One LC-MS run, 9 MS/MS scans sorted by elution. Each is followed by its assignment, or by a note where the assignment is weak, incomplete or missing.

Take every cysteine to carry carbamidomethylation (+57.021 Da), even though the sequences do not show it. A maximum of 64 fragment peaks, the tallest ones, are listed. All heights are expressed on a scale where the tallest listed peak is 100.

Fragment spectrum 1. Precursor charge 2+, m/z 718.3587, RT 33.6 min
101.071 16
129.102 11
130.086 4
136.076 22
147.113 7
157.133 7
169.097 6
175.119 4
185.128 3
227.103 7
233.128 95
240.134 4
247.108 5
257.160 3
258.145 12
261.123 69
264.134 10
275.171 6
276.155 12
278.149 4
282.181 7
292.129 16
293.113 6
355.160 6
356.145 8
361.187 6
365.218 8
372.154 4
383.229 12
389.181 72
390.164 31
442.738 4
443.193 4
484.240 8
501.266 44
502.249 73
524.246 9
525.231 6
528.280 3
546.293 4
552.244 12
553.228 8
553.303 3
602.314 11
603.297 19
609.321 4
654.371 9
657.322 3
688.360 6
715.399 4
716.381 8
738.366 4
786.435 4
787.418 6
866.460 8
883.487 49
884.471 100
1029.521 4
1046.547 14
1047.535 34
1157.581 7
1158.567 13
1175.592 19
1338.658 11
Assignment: PYQYPALTPEQ[Deamidated]K
How sure: 75%
Alternatives: other, 25%
Observed mass: 1434.703 Da
Annotated peaks: 884.471 y8, 233.128 a2, 502.249 y4, 389.181 b3, 261.123 b2, 1047.535 y9, 136.076 Y immonium, 1175.592 y10, 603.297 y5, 292.129 internal YQ, 101.071 Q immonium, 1158.567 y10-NH3, 552.244 b4, 276.155 y2, 258.145 y2-H2O, 383.229 internal PALT, 129.102 y1-H2O, 1338.658 y11, 264.134 internal YQ-CO, 524.246 a4, 716.381 y6, 356.145 internal PEQ[Deamidated], 484.240 y4-H2O, 866.460 y8-H2O, 282.181 internal PAL, 147.113 y1, 1157.581 y10-H2O, 227.103 internal PE, 157.133 internal AL-CO, 787.418 y7, 361.187 a3, 169.097 internal PA, 372.154 b3-NH3, 130.086 y1-NH3, 442.738 y8++, 609.321 internal PALTPE, 1029.521 y9-H2O, 185.128 internal AL

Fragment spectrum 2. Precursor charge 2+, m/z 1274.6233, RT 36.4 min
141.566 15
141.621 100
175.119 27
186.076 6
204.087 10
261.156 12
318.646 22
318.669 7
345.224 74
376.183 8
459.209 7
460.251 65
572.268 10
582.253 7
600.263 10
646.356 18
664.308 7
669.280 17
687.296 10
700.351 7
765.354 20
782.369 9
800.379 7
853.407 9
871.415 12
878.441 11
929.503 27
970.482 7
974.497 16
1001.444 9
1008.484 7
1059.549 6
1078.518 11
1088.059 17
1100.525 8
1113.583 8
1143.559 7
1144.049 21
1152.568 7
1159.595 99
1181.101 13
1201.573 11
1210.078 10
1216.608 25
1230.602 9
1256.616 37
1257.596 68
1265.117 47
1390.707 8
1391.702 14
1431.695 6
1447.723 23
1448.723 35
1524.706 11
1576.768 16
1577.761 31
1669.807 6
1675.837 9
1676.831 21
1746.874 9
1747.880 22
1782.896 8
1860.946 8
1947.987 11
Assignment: DAGEGGLSLAVEGPSKAEITCKDNK via the M+2 peak
How sure: 99%
Alternatives: none
Mods: only the fixed ones; Monoisotopic mass: 2545.2330 Da; Backbone bonds with an ion: 13 of 24; Protein match: Filamin-C (FLNC, Q14315); Location: 1886-1910; Observed mass: 2547.232 Da (M+2 peak); Order not fixed by the main ion series: D1-L7, P14-K16, A17-E18, C21-K22, N24-K25
Annotated peaks: 1265.117 prec-NH3++, 1448.723 y13 iso1, 1577.761 y14 iso1, 1447.723 y13, 1747.880 y16 iso1, 1676.831 y15 iso1, 765.354 y6, 669.280 b8-H2O, 1576.768 y14, 1391.702 y12 iso1, 261.156 y2, 871.415 b10, 1078.518 y9, 878.441 y7, 600.263 b7, 687.296 b8, 572.268 a7, 1746.874 y16, 1675.837 y15, 853.407 b10-H2O, 782.369 b9-H2O, 376.183 y3, 1390.707 y12, 1143.559 b23++, 970.482 b11, 800.379 b9, 582.253 b7-H2O, 664.308 y5

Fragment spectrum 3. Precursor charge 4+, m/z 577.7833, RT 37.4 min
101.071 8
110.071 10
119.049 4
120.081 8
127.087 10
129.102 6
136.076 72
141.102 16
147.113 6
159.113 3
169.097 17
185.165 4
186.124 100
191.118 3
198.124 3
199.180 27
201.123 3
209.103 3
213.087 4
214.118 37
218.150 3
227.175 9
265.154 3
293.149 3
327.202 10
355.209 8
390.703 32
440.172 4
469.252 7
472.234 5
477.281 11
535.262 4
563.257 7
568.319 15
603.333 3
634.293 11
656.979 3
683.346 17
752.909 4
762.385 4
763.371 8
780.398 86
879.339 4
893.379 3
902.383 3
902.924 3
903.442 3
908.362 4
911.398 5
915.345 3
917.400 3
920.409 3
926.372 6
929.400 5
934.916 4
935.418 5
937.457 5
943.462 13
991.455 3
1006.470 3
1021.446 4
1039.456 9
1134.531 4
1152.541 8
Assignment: NVIIWGNHS[Formyl]STQYPDVNHAK
How sure: 35%
Alternatives: NVIIWGNHSS[Formyl]TQYPDVNHAK, 35%; NVIIWGNHSST[Formyl]QYPDVNHAK, 20%; other, 10%
The site of the modification is ambiguous.
Protein match: Malate dehydrogenase, cytoplasmic (MDH1, P40925); Location: 180-199; Observed mass: 2307.104 Da
Annotated peaks, taking the likeliest candidate: 186.124 a2, 780.398 y7, 136.076 Y immonium, 214.118 b2, 390.703 y7++, 199.180 internal II-CO, 683.346 y6, 568.319 y5, 943.462 y8, 634.293 internal PDVNHA, 327.202 b3, 110.071 H immonium, 227.175 internal II, 101.071 Q immonium, 763.371 y7-NH3, 355.209 y3, 563.257 internal PDVNH, 469.252 y4, 129.102 y1-H2O, 147.113 y1, 935.418 y16++ iso1, 472.234 y8++, 762.385 y7-H2O, 213.087 internal PD, 934.916 y16++, 218.150 y2, 991.455 y17++, 209.103 internal HA, 201.123 y2-NH3

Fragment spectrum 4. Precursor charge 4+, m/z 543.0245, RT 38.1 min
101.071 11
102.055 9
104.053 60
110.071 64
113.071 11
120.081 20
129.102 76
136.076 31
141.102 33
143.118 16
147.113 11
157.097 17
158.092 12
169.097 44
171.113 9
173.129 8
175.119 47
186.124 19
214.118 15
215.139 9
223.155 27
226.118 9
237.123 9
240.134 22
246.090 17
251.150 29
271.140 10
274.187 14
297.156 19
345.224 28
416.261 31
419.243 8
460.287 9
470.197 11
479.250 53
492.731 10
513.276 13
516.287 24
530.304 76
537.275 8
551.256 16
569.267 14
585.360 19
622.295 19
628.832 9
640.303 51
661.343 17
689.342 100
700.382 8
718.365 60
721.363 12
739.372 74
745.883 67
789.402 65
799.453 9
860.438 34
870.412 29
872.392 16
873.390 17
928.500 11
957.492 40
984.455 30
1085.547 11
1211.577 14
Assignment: SGSHTVAVMNVGAPAAGMNAAVR via the M+1 peak
How sure: 99%
Alternatives: none
Mods: none; Monoisotopic mass: 2167.0626 Da; Backbone bonds with an ion: 17 of 22; Protein match: ATP-dependent 6-phosphofructokinase, muscle type (PFKM, P08237); Location: 398-420; Observed mass: 2168.069 Da (M+1 peak); Order not fixed by the main ion series: S1-T5, G12-A13
Annotated peaks: 129.102 internal VG-CO, 530.304 y5, 739.372 b8, 789.402 y8, 110.071 H immonium, 718.365 y7, 104.053 M immonium, 479.250 y10++, 640.303 b7, 175.119 y1, 169.097 internal AP, 957.492 y10, 860.438 y9, 141.102 internal AP-CO, 416.261 y4, 984.455 b10, 870.412 b9, 345.224 y3, 240.134 internal APA, 186.124 internal NV-CO, 297.156 internal GAPA, 622.295 b7-H2O, 246.090 internal MN, 661.343 y6, 157.097 internal VG, 143.118 internal VA-CO, 551.256 b6-H2O, 214.118 internal NV, 274.187 y2, 1211.577 b13, 569.267 b6, 513.276 y5-NH3, 158.092 y1-NH3, 721.363 b8-H2O, 470.197 b5, 1085.547 y12, 271.140 internal NVG, 492.731 b10++, 226.118 internal GAP, 171.113 internal VA

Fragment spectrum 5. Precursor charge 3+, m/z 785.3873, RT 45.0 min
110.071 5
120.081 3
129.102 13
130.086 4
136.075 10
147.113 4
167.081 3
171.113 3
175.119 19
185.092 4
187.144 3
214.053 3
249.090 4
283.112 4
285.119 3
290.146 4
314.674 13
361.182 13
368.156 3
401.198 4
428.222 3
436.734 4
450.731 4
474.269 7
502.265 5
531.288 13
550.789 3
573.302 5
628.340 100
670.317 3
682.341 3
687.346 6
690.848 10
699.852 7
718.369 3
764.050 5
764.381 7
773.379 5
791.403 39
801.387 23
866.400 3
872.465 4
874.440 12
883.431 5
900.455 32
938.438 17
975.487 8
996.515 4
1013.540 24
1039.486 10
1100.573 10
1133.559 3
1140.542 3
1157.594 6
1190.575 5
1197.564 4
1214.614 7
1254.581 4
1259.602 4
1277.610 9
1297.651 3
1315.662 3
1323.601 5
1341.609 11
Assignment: KD[Dehydrated]LYANNVLSGGTTM[Oxidation]YPGIADR
How sure: 85%
Alternatives: other, 15%
Mods: dehydration on D2 and oxidation on M15; Monoisotopic mass: 2353.1372 Da; Backbone bonds with an ion: 18 of 21; Observed mass: 2353.140 Da; Order not fixed by the main ion series: K1-Y4
Annotated peaks: 628.340 y6, 791.403 y7, 900.455 b8, 1013.540 b9, 801.387 b7, 175.119 y1, 938.438 y8, 531.288 y5, 314.674 y6++, 361.182 y3, 874.440 y8-CH4SO, 1341.609 y13, 1039.486 y9, 1100.573 b10, 136.075 Y immonium, 1277.610 y13-CH4SO, 975.487 y9-CH4SO, 699.852 b14-H2O++, 1214.614 b12, 764.381 prec-CH4SO+++ iso1, 474.269 y4, 1157.594 b11, 687.346 b6, 502.265 b4, 1323.601 y13-H2O, 573.302 b5, 883.431 b8-NH3, 1190.575 y12-CH4SO, 764.050 prec-CH4SO+++, 1254.581 y12, 249.090 internal TM[Oxidation], 872.465 a8, 290.146 y2, 401.198 b7++, 450.731 b8++, 996.515 b9-NH3, 1197.564 y11, 550.789 b10++, 1140.542 y10, 1315.662 b13, 670.317 b6-NH3, 1297.651 b13-H2O, 171.113 internal GI, 1133.559 y11-CH4SO

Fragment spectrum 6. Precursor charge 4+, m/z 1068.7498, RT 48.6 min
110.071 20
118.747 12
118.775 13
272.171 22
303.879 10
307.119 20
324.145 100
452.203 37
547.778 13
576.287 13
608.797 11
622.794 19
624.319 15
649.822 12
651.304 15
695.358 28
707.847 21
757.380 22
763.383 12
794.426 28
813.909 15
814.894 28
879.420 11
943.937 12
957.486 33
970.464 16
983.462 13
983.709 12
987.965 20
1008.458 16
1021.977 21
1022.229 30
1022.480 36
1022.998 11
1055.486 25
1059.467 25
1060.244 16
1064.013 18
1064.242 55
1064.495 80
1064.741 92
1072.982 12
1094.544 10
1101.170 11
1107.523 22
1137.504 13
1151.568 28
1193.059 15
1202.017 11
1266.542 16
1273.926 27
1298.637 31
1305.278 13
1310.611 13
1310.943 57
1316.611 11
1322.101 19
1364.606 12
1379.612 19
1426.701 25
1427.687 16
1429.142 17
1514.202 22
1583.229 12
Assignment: WHQGPQHVHHGLVDEEEEEEEITVQFGHYVASHQPR via the M+1 peak
How sure: 99%
Alternatives: none
Mods: none; Monoisotopic mass: 4269.9641 Da; Backbone bonds with an ion: 28 of 35; Protein match: Sarcoplasmic reticulum histidine-rich calcium-binding protein (HRC, P23327); Location: 362-397; Observed mass: 4270.970 Da (M+1 peak); Order not fixed by the main ion series: G4-V8, S32-Q34, P35-R36
Annotated peaks: 324.145 b2, 1064.741 prec-NH3++++ iso2, 1064.495 prec-NH3++++ iso1, 1064.242 prec-NH3++++, 452.203 b3, 1022.480 y35++++ iso2, 957.486 y8, 1298.637 y11, 1022.229 y35++++ iso1, 814.894 b14++, 1151.568 y10, 695.358 y6, 794.426 y7, 1273.926 y33+++, 1055.486 y27+++, 1426.701 y12, 757.380 b13++, 1107.523 b9, 272.171 y2, 1514.202 y26++, 1021.977 y35++++, 707.847 b12++, 110.071 H immonium, 622.794 b10++, 1379.612 y23++, 1322.101 y22++, 1064.013 y18++, 1429.142 y24++, 1266.542 b21++, 970.464 b8, 1008.458 b17++, 813.909 y14++, 651.304 b11++, 1193.059 y20++, 624.319 y5, 576.287 y10++, 547.778 y9++, 1137.504 b19++, 1364.606 b23-H2O++, 763.383 y13++, 1072.982 b18++, 943.937 b16++, 649.822 y11++, 1202.017 b20++, 879.420 b15++, 1316.611 y34+++, 1101.170 y28+++, 1094.544 y9

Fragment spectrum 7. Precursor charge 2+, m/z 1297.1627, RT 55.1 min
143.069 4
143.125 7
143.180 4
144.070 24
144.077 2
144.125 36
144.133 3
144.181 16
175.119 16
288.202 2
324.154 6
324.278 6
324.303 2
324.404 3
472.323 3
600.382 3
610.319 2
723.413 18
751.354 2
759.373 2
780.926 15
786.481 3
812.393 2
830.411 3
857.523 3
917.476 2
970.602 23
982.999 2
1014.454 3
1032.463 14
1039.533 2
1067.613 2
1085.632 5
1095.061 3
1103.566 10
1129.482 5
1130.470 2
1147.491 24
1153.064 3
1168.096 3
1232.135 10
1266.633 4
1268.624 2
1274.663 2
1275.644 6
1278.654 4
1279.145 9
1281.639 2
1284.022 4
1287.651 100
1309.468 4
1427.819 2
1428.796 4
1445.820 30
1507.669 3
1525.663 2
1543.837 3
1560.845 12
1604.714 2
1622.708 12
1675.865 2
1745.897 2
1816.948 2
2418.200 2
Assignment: EKEQLMASDDFGRDLASVQALLR via the M+1 peak
How sure: 99%
Alternatives: none
Mods: none; Monoisotopic mass: 2591.3014 Da; Backbone bonds with an ion: 18 of 22; Protein match: Spectrin alpha chain, non-erythrocytic 1 (SPTAN1, Q13813); Location: 273-295; Observed mass: 2592.311 Da (M+1 peak); Order not fixed by the main ion series: F11-R13, S17-V18, A20-L21
Annotated peaks: 1287.651 prec-H2O++, 1445.820 y13, 1147.491 b10, 970.602 y9, 723.413 y13++, 175.119 y1, 780.926 y14++, 1032.463 b9, 1560.845 y14, 1622.708 b14, 1103.566 y20++, 1232.135 y22++, 1085.632 y10, 1129.482 b10-H2O, 1428.796 y13-NH3, 1153.064 b21++, 1095.061 y20-NH3++, 857.523 y8, 786.481 y7, 1014.454 b9-H2O, 830.411 b7, 1507.669 b13, 600.382 y5, 472.323 y4, 1168.096 y21++, 917.476 y17++, 1130.470 b10-NH3, 1039.533 y19++, 288.202 y2, 759.373 b6, 2418.200 b22, 1067.613 y10-H2O, 1675.865 y15, 610.319 b5-H2O, 812.393 b7-H2O, 1427.819 y13-H2O, 982.999 y18++

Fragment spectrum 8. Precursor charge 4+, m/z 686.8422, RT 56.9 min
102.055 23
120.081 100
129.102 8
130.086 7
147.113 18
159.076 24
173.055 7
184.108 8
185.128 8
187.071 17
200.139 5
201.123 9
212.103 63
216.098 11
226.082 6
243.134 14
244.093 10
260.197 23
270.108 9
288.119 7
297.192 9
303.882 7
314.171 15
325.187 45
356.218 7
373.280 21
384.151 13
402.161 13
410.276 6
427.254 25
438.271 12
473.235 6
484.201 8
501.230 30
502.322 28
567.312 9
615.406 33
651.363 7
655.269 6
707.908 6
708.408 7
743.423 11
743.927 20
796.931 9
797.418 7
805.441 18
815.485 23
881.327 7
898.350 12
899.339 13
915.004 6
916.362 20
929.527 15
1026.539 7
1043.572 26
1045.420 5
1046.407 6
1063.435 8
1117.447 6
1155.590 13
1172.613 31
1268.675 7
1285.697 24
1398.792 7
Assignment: DATNVGDEGGFAPNILENNEALELLK via the M+1 peak
How sure: 99%
Alternatives: none
Mods: none; Monoisotopic mass: 2742.3348 Da; Backbone bonds with an ion: 18 of 25; Protein match: Beta-enolase (ENO3, P13929); Location: 203-228; Observed mass: 2743.340 Da (M+1 peak); Order not fixed by the main ion series: D1-A2, G6-G10, P13-N14, E20-A21
Annotated peaks: 120.081 F immonium, 212.103 internal PN, 325.187 internal PNI, 615.406 y5, 1172.613 y10, 501.230 b5, 502.322 y4, 1043.572 y9, 427.254 internal ALEL, 1285.697 y11, 159.076 a2, 815.485 y7, 260.197 y2, 102.055 E immonium, 373.280 y3, 916.362 b10, 147.113 y1, 805.441 y14++, 187.071 b2, 929.527 y8, 314.171 internal EAL, 243.134 internal LE, 899.339 b10-NH3, 384.151 b4-H2O, 1155.590 y10-NH3, 402.161 b4, 438.271 internal PNIL, 898.350 b10-H2O, 216.098 internal TN, 244.093 internal EN, 567.312 internal PNILE, 796.931 y14-NH3++, 270.108 b3-H2O, 484.201 b5-NH3, 1063.435 b11, 129.102 y1-H2O, 184.108 internal PN-CO, 185.128 internal AL, 1398.792 y12, 1026.539 y9-NH3, 130.086 y1-NH3, 1268.675 y11-NH3, 356.218 internal ILE, 288.119 b3, 173.055 internal GD, 473.235 a5, 1046.407 b11-NH3, 1117.447 b12-NH3, 655.269 b7-H2O, 226.082 internal EN-H2O, 1045.420 b11-H2O

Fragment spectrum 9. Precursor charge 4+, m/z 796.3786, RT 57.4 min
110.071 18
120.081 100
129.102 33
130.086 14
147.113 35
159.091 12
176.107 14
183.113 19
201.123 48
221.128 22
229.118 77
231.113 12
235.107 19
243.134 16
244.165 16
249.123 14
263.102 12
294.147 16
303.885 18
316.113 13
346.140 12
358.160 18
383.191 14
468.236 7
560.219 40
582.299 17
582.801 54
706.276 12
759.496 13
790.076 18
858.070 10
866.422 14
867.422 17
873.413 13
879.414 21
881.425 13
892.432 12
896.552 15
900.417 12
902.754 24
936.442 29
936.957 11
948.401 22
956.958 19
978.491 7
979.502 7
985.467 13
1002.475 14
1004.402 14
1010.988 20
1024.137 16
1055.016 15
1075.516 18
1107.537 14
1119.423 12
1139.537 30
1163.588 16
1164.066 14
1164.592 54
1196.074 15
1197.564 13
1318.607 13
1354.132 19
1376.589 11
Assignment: IDFTADQIEEFKEAFSLFDRTPTGEM[Oxidation]K via the M+1 peak
How sure: 50%
Alternatives: IDFTADQ[Deamidated]IEEFKEAFSLFDRTPTGEM[Oxidation]K, 35%; other, 15%
Either deamidation, or the instrument picked a heavier isotope.
Protein match: Myosin light chain 4 (MYL4, P12829); Location: 46-72; Observed mass: 3181.485 Da (M+1 peak)
Annotated peaks, taking the likeliest candidate: 120.081 F immonium, 229.118 b2, 201.123 a2, 147.113 y1, 129.102 y1-H2O, 1139.537 y19++, 936.442 b16++, 294.147 y2, 1196.074 y20++, 130.086 y1-NH3, 1107.537 y19-CH4SO++, 1197.564 y10, 936.957 y16++, 468.236 y8++

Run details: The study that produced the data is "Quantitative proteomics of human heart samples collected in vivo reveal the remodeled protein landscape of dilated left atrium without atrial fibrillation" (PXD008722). The sample derives from Homo sapiens. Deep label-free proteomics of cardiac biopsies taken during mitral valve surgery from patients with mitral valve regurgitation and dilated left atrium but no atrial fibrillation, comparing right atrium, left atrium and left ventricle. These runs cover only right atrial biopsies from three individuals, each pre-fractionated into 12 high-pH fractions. Recorded for this sample: material: right atrium biopsy; clinical group: mitral valve regurgitation; fraction: 1. Digest: trypsin. The peptide ions were fragmented by HCD; the mass spectrometer was Q Exactive.